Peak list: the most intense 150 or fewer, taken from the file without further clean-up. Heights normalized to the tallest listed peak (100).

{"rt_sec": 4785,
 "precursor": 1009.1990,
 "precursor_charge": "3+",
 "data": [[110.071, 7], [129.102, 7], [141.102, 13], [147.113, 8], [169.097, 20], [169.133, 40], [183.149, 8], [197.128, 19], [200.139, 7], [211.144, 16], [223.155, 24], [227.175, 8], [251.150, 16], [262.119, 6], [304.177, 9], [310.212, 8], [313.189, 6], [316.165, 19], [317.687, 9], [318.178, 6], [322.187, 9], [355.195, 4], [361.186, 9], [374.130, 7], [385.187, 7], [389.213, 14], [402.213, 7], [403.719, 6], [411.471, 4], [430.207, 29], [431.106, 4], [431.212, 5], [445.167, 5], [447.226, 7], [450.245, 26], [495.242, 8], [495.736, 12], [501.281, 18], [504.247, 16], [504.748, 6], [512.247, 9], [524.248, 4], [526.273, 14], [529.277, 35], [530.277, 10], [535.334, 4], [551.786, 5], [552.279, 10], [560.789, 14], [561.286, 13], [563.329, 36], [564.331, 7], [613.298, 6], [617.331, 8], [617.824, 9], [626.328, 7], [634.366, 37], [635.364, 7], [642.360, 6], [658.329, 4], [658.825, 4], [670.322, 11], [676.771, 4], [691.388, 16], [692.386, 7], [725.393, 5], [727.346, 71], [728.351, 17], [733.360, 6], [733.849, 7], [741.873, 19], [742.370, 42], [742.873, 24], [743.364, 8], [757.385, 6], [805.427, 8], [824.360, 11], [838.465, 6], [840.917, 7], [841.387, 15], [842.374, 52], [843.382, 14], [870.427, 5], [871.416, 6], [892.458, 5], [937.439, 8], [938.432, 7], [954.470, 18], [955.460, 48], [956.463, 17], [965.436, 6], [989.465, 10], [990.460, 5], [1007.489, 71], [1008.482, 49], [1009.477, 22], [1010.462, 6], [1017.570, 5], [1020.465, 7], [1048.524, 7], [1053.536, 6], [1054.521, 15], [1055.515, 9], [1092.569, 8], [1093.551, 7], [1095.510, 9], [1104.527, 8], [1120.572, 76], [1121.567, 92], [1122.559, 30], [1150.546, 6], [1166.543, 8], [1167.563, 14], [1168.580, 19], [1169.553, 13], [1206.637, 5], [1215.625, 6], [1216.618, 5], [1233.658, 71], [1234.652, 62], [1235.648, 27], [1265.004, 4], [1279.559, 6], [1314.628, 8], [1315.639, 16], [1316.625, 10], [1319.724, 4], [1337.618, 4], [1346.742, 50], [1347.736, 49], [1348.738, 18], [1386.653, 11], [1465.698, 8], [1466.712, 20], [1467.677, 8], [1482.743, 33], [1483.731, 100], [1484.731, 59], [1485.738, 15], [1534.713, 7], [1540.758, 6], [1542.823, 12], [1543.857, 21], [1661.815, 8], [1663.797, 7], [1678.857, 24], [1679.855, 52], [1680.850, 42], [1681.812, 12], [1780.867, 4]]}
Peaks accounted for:
- y1 +K, 147.113
- y3 +GN, 318.178
- y4 +A, 389.213
- y5 +H, 526.273
- y6 +S, 613.298
- y7 +G, 670.322
- y8 +G, 727.346
- y9 +N[Deamidated], 842.374
- y10 +I, 955.460
- y11 +V, 1054.521
- y13 +FN, 1315.639
- y15 +PA, 1483.731
- y15^2, 742.370
- y17 +PV, 1679.855
- b2 +HI, 251.150
- b3 +A, 322.187
- b4 +Q, 450.245
- b5 +L, 563.329
- b6 +A, 634.366
- b6^2, 317.687
- b7 +G, 691.388
- b8 +N, 805.427
- b9 +S, 892.458
- b10 +D, 1007.489
- b10^2, 504.247
- b11 +L, 1120.572
- b11^2, 560.789
- b12 +I, 1233.658
- b12^2, 617.331
- b13 +L, 1346.742
- y1-H2O, 129.102
- y9-H2O, 824.360
- y10-H2O, 937.439
- y15-NH3, 1466.712
- y15-H2O^2, 733.360
- y15-NH3^2, 733.849
- b3-H2O, 304.177
- b10-H2O^2, 495.242
- b10-NH3^2, 495.736
- b11-H2O^2, 551.786
- b11-NH3^2, 552.279
- a2, 223.155
- a5, 535.334
- internal-PA-CO, 141.102
- internal-PA, 169.097
- internal-PV-CO, 169.133
- internal-LP-CO, 183.149
- internal-PV, 197.128
- internal-LP, 211.144
- internal-LI, 227.175
- internal-FN, 262.119
- internal-LPV, 310.212
- internal-IAQ, 313.189
- internal-PAF, 316.165
- internal-FNV, 361.186
- internal-GNSD, 374.130
- internal-PAFN, 430.207
- internal-PAFNV, 529.277
- internal-PVPAFN, 626.328
- internal-PAFNVI, 642.360
- imm H, 110.071
- internal-PAFN 13C, 431.212
- b10^2 13C, 504.748
- internal-PAFNV 13C, 530.277
- b11^2 13C, 561.286
- b5 13C, 564.331
- b6 13C, 635.364
- b7 13C, 692.386
- y8 13C, 728.351
- y15^2 13C, 742.873
- y9 13C, 843.382
- y10 13C, 956.463
- y11 13C, 1055.515
- b11 13C, 1121.567
- b12 13C, 1234.652
- b12 13C2, 1235.648
- b13 13C, 1347.736
- b13 13C2, 1348.738
- y15 13C, 1484.731
- y15 13C2, 1485.738
- y17 13C, 1680.850
Candidate peptides:
1. HIAQLAGNSDLILPVPAFNVIN[Deamidated]GGSHAGNK	probable
Molecular formula: C134H213N39O41
Monoisotopic mass: 3024.5781 Da
Bond coverage: 24 of 29
From protein: Gamma-enolase (ENO2, P09104)
Location: 133-162
Neutral mass: 3024.575 Da

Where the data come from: Material from Homo sapiens was analysed. The sample: clinical group: histologically normal; time: adult; material: retina; extract: basic reversed-phase peptide fractionation; method: basic reversed-phase fractionation, LTQ Orbitrap Elite; fraction: 05. The peptides come from proteins digested with trypsin. Fragmentation by HCD.